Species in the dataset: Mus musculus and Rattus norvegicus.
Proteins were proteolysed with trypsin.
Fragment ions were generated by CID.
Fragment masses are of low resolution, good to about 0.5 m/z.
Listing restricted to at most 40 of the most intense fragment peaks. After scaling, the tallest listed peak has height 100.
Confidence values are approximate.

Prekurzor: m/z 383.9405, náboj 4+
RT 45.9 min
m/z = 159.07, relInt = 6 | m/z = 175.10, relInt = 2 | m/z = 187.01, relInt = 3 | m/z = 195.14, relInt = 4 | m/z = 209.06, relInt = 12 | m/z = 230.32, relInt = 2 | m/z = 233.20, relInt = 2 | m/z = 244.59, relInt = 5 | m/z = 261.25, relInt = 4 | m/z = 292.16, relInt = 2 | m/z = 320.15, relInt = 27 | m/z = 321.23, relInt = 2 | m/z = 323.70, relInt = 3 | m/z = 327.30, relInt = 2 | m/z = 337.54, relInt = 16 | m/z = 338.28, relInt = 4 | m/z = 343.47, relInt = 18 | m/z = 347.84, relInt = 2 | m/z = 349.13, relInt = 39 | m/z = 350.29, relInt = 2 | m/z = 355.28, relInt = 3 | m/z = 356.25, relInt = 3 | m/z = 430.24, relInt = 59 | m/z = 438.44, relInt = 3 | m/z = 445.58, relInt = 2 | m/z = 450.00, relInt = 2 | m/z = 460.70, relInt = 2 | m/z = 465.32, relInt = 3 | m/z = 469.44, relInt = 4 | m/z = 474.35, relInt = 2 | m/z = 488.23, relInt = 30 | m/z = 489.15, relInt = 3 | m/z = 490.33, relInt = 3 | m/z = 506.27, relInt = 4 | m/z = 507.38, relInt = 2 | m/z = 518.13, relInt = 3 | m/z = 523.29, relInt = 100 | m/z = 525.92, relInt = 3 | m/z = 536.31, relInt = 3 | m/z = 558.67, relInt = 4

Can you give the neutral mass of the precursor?
1531.733 Da. Working: subtract the proton mass 1.00728 from the m/z, then multiply by 4.

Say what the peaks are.
536.31,y4
430.24,y7^2
523.29,y8^2
349.13,y8^3
320.15,b2
209.06,b3^2
488.23,b4
337.54,b5^2 or y5^2
159.07,imm. W
489.15,b4 isotope

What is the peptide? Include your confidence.
RYPAWDAHFVDR (secure, 99%)